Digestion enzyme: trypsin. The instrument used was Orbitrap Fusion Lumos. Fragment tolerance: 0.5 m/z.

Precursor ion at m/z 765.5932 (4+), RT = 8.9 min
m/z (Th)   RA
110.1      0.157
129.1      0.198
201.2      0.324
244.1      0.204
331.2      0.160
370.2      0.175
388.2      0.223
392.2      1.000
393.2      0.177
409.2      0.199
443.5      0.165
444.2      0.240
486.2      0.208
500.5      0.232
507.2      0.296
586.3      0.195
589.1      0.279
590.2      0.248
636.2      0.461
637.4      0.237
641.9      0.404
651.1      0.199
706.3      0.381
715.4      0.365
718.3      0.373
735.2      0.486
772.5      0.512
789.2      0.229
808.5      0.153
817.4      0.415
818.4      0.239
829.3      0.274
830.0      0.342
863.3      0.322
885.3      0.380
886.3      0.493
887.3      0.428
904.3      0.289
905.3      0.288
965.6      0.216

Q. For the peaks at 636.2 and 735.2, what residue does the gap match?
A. The difference is 99.0, which corresponds to valine (V), residue mass 99.1.

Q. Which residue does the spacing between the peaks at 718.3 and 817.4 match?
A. A gap of 99.1 fits valine (V), residue mass 99.1.

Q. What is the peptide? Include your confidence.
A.
- KDSEEEVSLLGSQDIEEGNHQVEDGC[Carbamidomethyl]R [99%]

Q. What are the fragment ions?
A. 110.1 is imm(H); 244.1 is b(2); 331.2 is b(3); 392.2 is y(3); 393.2 is y(3) 13C; 409.2 is b(7)(2+); 507.2 is y(4); 586.3 is y(10)(2+); 589.1 is b(5); 636.2 is y(5); 637.4 is y(5) 13C; 715.4 is y(12)(2+); 718.3 is b(6); 735.2 is y(6); 817.4 is b(7); 818.4 is b(7) 13C; 829.3 is y(14)(2+); 863.3 is y(7); 904.3 is b(8); 965.6 is y(17)(2+)

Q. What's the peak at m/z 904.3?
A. m/z: 904.3 | Ion: b(8) | Description: the first 8 residues (KDSEEEVS), charge 1+

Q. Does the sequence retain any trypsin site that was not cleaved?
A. 1, after K1.